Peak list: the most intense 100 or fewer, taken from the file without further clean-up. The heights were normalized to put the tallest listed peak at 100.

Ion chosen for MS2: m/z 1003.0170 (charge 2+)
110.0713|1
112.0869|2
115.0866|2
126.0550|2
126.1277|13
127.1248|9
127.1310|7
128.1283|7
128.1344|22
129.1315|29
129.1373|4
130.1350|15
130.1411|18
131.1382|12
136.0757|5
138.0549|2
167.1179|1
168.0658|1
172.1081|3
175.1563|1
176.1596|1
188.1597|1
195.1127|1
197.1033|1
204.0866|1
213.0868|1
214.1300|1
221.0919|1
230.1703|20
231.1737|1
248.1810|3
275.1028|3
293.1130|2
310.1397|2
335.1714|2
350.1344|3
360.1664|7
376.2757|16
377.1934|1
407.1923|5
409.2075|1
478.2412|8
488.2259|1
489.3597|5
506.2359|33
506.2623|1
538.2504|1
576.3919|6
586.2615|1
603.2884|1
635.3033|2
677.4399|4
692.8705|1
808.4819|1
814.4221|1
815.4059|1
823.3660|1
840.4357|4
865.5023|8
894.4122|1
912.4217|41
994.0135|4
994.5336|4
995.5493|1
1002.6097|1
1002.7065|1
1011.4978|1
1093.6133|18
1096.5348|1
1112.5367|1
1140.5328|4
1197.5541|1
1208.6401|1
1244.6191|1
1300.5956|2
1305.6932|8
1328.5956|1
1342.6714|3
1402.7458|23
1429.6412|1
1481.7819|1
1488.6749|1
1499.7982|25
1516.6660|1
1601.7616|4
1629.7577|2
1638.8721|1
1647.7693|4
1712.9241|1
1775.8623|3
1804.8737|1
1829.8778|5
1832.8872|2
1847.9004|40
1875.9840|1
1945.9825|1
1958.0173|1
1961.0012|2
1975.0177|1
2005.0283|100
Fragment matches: y1 376.2757, y2 489.3597, y3 576.3919, y4 677.4399, y5 808.4819, y6 865.5023, y8 1093.6133, y9 1208.6401, y10 1305.6932, y11 1402.7458, y12 1499.7982, y14 1712.9241, y15 1875.9840, b2 293.1130, b3 350.1344, b4 506.2359, b5 603.2884, b8 912.4217, b9 1011.4978, b10 1140.5328, b11 1197.5541, b12 1328.5956, b13 1429.6412, b14 1516.6660, b15 1629.7577, y11-H2O^2+ 692.8705, y12-H2O 1481.7819, y13-NH3 1638.8721, b2-H2O 275.1028, b4-H2O 488.2259, b5-NH3 586.2615, b8-H2O 894.4122, a4 478.2412, a10 1112.5367, a12 1300.5956, a14 1488.6749, a15 1601.7616, precursor-H2O^2+ 994.0135, precursor 2005.0283, internal PP-CO 167.1179, internal PP 195.1127, internal PD 213.0868, internal GR 214.1300, internal YG 221.0919, internal PPD 310.1397, internal YGR 377.1934, internal PPPD 407.1923, internal PPDV 409.2075, internal PPPDV 506.2623, internal PPDVE 538.2504, internal PPPDVE 635.3033, R-NH3 immonium 112.0869, Y immonium 136.0757, tag ion 230.1703, reporter ion 126.1277, reporter ion 127.1248, reporter ion 127.1310, reporter ion 128.1283, reporter ion 128.1344, reporter ion 129.1315, reporter ion 129.1373, reporter ion 130.1350, reporter ion 130.1411, reporter ion 131.1382, tag ion 13C 231.1737
Potential peptides:
- [Acetyl]-SYGRPPPDVEGMTSLK[TMT6plex], very high
Formula: C85[13C]4H142N21[15N]O28S; Calculated monoisotopic mass: 2004.0189 Da; Share of listed intensity explained: 83%; Source protein: Serine/arginine-rich splicing factor 2 (SRSF2, Q01130); Protein positions: 2-17; Taxon: Homo sapiens; Neutral mass: 2004.019 Da

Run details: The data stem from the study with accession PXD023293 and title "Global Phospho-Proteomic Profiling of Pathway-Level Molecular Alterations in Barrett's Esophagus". The sample derives from Homo sapiens. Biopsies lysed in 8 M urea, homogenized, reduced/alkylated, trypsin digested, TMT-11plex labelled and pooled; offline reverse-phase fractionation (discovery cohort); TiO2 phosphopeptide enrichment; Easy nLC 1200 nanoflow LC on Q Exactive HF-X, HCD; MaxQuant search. Sample conditions: material: esophageal biopsy; multiplexed: Barrett's esophagus, paired adjacent normal and non-Barrett's control biopsies. Enzymatic digestion was performed using trypsin. What were the spectra measured on? Q Exactive HF-X. The software merged each recognised isotope cluster into one peak at charge 1.